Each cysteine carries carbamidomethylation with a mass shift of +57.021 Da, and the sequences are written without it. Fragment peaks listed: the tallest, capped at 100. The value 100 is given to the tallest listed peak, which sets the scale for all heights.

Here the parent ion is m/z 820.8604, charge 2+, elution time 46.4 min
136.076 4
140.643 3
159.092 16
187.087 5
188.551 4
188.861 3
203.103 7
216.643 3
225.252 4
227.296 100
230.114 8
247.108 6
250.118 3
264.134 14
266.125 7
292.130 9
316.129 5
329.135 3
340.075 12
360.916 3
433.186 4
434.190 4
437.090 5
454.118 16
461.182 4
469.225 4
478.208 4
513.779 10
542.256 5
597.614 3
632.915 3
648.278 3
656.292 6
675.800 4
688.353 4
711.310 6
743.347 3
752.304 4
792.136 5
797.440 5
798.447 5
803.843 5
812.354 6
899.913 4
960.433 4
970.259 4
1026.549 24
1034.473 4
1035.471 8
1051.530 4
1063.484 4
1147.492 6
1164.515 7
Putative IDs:
1. QYWEYQFQHQPS, medium, 75%
Peak labels:
* 203.103 = y(2) +PS
* 743.347 = y(6)
* 1034.473 = y(8) +YQ
* 292.130 = b(2) +QY
* 478.208 = b(3) +W
* 461.182 = b(3)-NH3
* 752.304 = b(5)-H2O
* 264.134 = a(2)
* 812.354 = precursor-NH3 2+
* 136.076 = imm Y
* 159.092 = imm W

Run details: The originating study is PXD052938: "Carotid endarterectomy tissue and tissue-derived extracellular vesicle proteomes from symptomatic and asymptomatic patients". Sample source (organism): Homo sapiens. The digest was prepared with trypsin. Precursors were fragmented using HCD; instrument: Orbitrap Exploris 480.